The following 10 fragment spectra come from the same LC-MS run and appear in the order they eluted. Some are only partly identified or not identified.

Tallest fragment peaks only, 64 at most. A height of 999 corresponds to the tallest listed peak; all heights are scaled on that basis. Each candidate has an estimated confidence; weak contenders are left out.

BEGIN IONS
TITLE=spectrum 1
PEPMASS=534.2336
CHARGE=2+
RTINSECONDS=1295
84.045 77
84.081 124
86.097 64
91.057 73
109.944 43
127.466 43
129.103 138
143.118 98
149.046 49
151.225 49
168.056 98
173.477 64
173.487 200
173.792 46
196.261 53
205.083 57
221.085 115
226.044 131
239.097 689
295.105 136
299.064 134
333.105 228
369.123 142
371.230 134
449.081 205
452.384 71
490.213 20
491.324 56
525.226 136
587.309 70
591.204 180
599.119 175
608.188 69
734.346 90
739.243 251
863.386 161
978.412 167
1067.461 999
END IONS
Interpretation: KLESEM[+15.9949]EDA
Certainty: 99%
Peak annotations: 205.083 -> y2 +DA, 371.230 -> b3 +KLE, 587.309 -> b5 +SE, 734.346 -> b6 +M[+15.9949], 863.386 -> b7 +E, 978.412 -> b8 +D, 525.226 -> precursor-18^2, 1067.461 -> precursor, 84.045 -> E-18 immonium, 84.081 -> K-17 immonium, 86.097 -> L/I immonium

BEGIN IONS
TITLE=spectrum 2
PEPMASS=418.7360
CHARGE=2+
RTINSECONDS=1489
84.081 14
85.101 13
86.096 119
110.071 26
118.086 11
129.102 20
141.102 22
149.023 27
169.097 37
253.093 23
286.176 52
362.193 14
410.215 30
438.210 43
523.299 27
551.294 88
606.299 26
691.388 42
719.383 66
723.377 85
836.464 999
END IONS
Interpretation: LGKDHPAV
Certainty: 90%
Peak annotations: 118.086 -> y1 +V, 286.176 -> y3 +PA, 723.377 -> y7, 362.193 -> y7^2, 551.294 -> b5, 719.383 -> b7 +PA, 523.299 -> a5, 691.388 -> a7, 836.464 -> precursor, 438.210 -> int. GKDH, 84.081 -> K-17 immonium, 86.096 -> L/I immonium, 110.071 -> H immonium

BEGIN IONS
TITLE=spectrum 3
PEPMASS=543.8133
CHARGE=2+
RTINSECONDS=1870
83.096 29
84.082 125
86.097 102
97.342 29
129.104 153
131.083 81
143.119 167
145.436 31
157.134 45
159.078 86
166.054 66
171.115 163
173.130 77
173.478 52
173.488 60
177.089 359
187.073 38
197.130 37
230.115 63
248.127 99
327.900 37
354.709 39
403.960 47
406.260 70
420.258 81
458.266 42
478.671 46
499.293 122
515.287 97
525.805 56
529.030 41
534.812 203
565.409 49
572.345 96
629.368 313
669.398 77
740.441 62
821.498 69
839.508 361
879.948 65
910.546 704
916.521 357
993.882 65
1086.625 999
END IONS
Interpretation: AVTKTAGPIASA
Certainty: 99%
Peak annotations: 177.089 -> y2 +SA, 248.127 -> y3 +A, 458.266 -> y5 +PI, 515.287 -> y6 +G, 916.521 -> y10, 171.115 -> b2 +AV, 572.345 -> b6, 629.368 -> b7 +G, 839.508 -> b9 +PI, 420.258 -> b9^2, 910.546 -> b10 +A, 499.293 -> b11^2 +S, 159.078 -> y2-18, 230.115 -> y3-18, 354.709 -> b8-18^2, 821.498 -> b9-18, 143.119 -> a2, 534.812 -> precursor-18^2, 1086.625 -> precursor, 84.082 -> K-17 immonium, 86.097 -> L/I immonium

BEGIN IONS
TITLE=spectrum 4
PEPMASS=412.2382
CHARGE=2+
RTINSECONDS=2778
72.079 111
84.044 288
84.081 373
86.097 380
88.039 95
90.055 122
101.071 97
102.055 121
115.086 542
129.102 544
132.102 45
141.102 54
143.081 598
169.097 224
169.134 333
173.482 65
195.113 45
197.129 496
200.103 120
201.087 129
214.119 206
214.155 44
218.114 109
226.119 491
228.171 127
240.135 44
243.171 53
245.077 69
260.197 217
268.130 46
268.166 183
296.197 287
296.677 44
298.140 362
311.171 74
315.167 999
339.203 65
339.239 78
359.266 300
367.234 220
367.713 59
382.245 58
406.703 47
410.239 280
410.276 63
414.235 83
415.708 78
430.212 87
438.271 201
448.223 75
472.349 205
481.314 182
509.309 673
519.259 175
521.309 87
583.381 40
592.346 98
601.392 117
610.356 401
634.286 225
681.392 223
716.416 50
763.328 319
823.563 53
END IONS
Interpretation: AAAPVVPQA
Certainty: 99%
Peak annotations: 90.055 -> y1 +A, 218.114 -> y2 +Q, 315.167 -> y3 +P, 414.235 -> y4 +V, 610.356 -> y6 +PV, 681.392 -> y7 +A, 143.081 -> b2 +AA, 214.119 -> b3 +A, 311.171 -> b4 +P, 410.239 -> b5 +V, 509.309 -> b6 +V, 200.103 -> y2-18, 201.087 -> y2-17, 298.140 -> y3-17, 115.086 -> a2, 382.245 -> a5, 481.314 -> a6, 240.135 -> int. AAP, 268.166 -> int. APV, 296.197 -> int. PVV, 339.203 -> int. AAPV, 367.234 -> int. APVV, 521.309 -> int. PVVPQ, 72.079 -> V immonium, 84.044 -> Q-17 immonium, 101.071 -> Q immonium

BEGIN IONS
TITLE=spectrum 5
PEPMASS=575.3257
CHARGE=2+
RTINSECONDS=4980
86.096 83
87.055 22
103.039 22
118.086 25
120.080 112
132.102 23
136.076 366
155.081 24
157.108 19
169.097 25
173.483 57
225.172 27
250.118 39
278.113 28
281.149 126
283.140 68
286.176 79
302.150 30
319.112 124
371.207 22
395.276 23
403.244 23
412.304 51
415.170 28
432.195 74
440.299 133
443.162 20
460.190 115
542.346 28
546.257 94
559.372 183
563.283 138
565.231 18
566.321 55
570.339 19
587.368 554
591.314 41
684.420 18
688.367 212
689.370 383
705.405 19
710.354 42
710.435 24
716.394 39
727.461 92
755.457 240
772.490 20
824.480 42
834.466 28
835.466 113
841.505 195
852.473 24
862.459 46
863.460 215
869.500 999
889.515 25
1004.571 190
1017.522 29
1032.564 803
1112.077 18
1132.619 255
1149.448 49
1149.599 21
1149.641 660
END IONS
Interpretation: RLGIFPANYV
Certainty: 99%
Peak annotations: 118.086 -> y1 +V, 281.149 -> y2 +Y, 563.283 -> y5 +PAN, 710.354 -> y6 +F, 440.299 -> b4, 587.368 -> b5 +F, 684.420 -> b6 +P, 755.457 -> b7 +A, 869.500 -> b8 +N, 1032.564 -> b9 +Y, 546.257 -> y5-17, 570.339 -> b5-17, 852.473 -> b8-17, 412.304 -> a4, 559.372 -> a5, 727.461 -> a7, 841.505 -> a8, 1004.571 -> a9, 566.321 -> precursor-18^2, 1149.641 -> precursor, 169.097 -> int. PA, 250.118 -> int. NY-28, 278.113 -> int. NY, 283.140 -> int. PAN, 86.096 -> L/I immonium, 87.055 -> N immonium, 120.080 -> F immonium, 136.076 -> Y immonium

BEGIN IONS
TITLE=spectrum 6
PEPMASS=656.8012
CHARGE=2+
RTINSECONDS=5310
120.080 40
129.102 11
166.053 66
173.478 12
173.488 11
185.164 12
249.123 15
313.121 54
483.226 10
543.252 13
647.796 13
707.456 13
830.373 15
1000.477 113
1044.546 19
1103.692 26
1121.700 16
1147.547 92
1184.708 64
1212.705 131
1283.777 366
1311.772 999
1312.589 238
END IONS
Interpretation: KFFEDYGLFM[+15.9949]
Certainty: 90%
Peak annotations: 166.053 -> y1 +M[+15.9949], 313.121 -> y2 +F, 483.226 -> y4 +GL, 830.373 -> b6, 1000.477 -> b8 +GL, 1147.547 -> b9 +F, 249.123 -> y2-64, 647.796 -> precursor-18^2, 1312.589 -> precursor, 120.080 -> F immonium

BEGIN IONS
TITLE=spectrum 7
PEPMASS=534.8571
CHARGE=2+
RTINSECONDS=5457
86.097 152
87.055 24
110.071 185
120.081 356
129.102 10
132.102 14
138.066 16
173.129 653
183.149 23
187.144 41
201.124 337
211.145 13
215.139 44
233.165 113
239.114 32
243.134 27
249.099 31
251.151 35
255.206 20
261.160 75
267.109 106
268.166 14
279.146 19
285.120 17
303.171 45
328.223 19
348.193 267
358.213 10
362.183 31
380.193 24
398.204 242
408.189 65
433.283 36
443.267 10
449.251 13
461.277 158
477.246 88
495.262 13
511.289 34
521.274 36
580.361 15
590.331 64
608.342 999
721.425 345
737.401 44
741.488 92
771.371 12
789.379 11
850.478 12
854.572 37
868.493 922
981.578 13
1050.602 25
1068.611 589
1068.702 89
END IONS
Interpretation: TLLPGLLKTI
Certainty: 40%
Peak annotations: 132.102 -> y1 +I, 741.488 -> y7, 854.572 -> y8 +L, 215.139 -> b2 +TL, 328.223 -> b3 +L, 187.144 -> a2, 1068.702 -> precursor, 86.097 -> L/I immonium

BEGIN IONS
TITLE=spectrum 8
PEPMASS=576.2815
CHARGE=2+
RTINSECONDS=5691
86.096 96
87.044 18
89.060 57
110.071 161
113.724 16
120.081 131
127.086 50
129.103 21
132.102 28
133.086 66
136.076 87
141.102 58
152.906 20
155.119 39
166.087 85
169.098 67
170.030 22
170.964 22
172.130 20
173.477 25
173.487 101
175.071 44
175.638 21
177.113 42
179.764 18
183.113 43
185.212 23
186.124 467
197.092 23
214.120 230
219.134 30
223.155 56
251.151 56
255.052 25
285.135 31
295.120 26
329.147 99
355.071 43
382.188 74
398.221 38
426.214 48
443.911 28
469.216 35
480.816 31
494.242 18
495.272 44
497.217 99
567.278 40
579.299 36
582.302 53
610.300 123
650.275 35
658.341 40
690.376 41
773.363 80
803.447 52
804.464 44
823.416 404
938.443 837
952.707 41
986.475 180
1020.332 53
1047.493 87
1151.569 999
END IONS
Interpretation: NVDPFHIYF
Certainty: 98%
Peak annotations: 166.087 -> y1 +F, 579.299 -> y4 +HIY, 938.443 -> y7 +DPF, 214.120 -> b2 +NV, 329.147 -> b3 +D, 823.416 -> b7, 986.475 -> b8 +Y, 197.092 -> b2-17, 186.124 -> a2, 567.278 -> precursor-18^2, 223.155 -> int. HI-28, 251.151 -> int. HI, 285.135 -> int. FH, 382.188 -> int. PFH, 398.221 -> int. FHI, 495.272 -> int. PFHI, 497.217 -> int. DPFH, 658.341 -> int. PFHIY, 86.096 -> L/I immonium, 110.071 -> H immonium, 120.081 -> F immonium, 136.076 -> Y immonium

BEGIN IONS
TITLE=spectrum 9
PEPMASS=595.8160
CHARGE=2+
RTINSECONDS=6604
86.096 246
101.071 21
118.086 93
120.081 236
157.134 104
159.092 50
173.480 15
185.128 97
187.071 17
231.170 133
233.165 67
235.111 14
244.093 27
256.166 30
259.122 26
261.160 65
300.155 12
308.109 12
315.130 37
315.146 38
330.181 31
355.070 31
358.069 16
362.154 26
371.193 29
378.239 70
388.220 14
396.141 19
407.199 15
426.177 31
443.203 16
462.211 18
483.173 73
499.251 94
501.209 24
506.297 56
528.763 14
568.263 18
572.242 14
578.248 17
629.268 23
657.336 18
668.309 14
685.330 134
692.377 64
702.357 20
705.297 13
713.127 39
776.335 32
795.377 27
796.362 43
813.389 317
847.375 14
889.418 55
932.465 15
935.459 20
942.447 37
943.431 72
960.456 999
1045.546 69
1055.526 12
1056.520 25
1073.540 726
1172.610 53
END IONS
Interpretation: ALADQWQFLV
Certainty: 99%
Peak annotations: 118.086 -> y1 +V, 231.170 -> y2 +L, 378.239 -> y3 +F, 506.297 -> y4 +Q, 692.377 -> y5 +W, 935.459 -> y7 +DQ, 185.128 -> b2 +AL, 256.166 -> b3 +A, 371.193 -> b4 +D, 499.251 -> b5 +Q, 685.330 -> b6 +W, 813.389 -> b7 +Q, 960.456 -> b8 +F, 1073.540 -> b9 +L, 668.309 -> b6-17, 795.377 -> b7-18, 796.362 -> b7-17, 942.447 -> b8-18, 943.431 -> b8-17, 1055.526 -> b9-18, 1056.520 -> b9-17, 157.134 -> a2, 657.336 -> a6, 932.465 -> a8, 1045.546 -> a9, 187.071 -> int. AD, 233.165 -> int. FL-28, 244.093 -> int. DQ, 261.160 -> int. FL, 300.155 -> int. LAD, 315.130 -> int. ADQ, 315.146 -> int. QW, 443.203 -> int. QWQ, 462.211 -> int. WQF, 501.209 -> int. ADQW, 86.096 -> L/I immonium, 101.071 -> Q immonium, 120.081 -> F immonium, 159.092 -> W immonium

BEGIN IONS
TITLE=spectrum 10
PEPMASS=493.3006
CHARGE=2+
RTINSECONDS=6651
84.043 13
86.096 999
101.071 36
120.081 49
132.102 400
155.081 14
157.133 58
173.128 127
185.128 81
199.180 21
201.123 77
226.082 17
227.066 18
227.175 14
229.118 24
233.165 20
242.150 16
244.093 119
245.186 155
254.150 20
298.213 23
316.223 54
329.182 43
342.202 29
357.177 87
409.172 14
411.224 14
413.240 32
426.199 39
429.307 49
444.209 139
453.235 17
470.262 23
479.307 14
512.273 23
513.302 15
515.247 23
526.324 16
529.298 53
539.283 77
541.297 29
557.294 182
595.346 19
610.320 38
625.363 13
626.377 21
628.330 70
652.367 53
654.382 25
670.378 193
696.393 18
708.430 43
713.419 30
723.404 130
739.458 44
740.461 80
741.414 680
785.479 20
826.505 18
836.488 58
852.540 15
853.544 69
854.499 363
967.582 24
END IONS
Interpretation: SLQDIIAIL
Certainty: 98%
Peak annotations: 132.102 -> y1 +L, 245.186 -> y2 +I, 316.223 -> y3 +A, 429.307 -> y4 +I, 785.479 -> y7 +QDI, 201.123 -> b2 +SL, 329.182 -> b3 +Q, 444.209 -> b4 +D, 557.294 -> b5 +I, 670.378 -> b6 +I, 741.414 -> b7 +A, 854.499 -> b8 +I, 227.175 -> y2-18, 298.213 -> y3-18, 426.199 -> b4-18, 539.283 -> b5-18, 652.367 -> b6-18, 723.404 -> b7-18, 836.488 -> b8-18, 173.128 -> a2, 529.298 -> a5, 713.419 -> a7, 826.505 -> a8, 157.133 -> int. IA-28, 185.128 -> int. IA, 229.118 -> int. DI, 242.150 -> int. LQ, 244.093 -> int. QD, 342.202 -> int. DII, 357.177 -> int. LQD, 413.240 -> int. DIIA, 470.262 -> int. LQDI, 84.043 -> Q-17 immonium, 86.096 -> L/I immonium, 101.071 -> Q immonium

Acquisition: Derived from Homo sapiens. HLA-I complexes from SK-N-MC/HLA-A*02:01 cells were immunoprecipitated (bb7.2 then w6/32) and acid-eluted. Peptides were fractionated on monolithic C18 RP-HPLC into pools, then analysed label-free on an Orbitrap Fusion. Conditions of this sample: run type: fraction series; strain: SK-N-MC expressing HLA-A*02:01; material: cells; health: Ewing sarcoma; treatment: untreated; extract: HLA class I peptides (bb7.2 immunoprecipitation); fraction: 1. Digestion: none; peptides measured without protease treatment. The data come from Orbitrap Fusion.